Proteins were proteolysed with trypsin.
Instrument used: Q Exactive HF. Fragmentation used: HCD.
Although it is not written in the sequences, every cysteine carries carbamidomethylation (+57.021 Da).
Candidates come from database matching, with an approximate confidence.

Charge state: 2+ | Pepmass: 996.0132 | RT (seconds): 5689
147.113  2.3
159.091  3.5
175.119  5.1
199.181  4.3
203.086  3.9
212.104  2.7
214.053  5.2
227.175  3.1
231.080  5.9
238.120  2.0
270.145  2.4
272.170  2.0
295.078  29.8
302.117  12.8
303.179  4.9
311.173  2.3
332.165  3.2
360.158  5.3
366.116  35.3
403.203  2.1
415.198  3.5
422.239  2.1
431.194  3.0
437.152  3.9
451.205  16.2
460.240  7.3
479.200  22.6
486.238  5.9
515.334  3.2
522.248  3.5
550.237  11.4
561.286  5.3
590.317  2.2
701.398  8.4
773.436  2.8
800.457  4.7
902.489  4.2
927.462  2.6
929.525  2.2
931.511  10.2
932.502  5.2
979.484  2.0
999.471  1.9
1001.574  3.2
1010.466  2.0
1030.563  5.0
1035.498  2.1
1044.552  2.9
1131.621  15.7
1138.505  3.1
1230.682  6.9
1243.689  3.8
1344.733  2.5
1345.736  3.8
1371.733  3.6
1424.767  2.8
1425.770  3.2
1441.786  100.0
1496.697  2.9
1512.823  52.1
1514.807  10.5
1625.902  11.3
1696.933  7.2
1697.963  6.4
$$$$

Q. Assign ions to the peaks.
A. y14 1441.79 | y15 1512.82 | b3 366.12 | b2 295.08 | b4 479.20 | a4 451.21 | y11 1131.62 | b3-CH4SO 302.12 | b5 550.24 | y16 1625.90 | y9 931.51 | y7 701.40 | y17 1696.93 | y12 1230.68 | b2-CH4SO 231.08 | b5-CH4SO 486.24 | y1 175.12 | y10 1030.56 | y3 303.18 | y8 800.46 | y13 iso1 1345.74 | y5 515.33 | y14-NH3 iso1 1425.77 | int M[+15.9949]AI 332.17 | y14-NH3 1424.77 | int PN 212.10 | y13 1344.73 | int PNV 311.17 | int M[+15.9949]AIA 403.20

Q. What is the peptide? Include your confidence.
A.
* M[+15.9949]M[+15.9949]AIAPNVTVMVGELVGAR | 0.99

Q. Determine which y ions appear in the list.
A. y1, y3, y5, y7, y8, y9, y10, y11, y12, y13, y14, y15, y16 and y17.

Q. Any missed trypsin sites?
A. It has none.

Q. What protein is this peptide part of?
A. Nucleolar protein 58 (NOP58, Q9Y2X3), residues 279 to 297.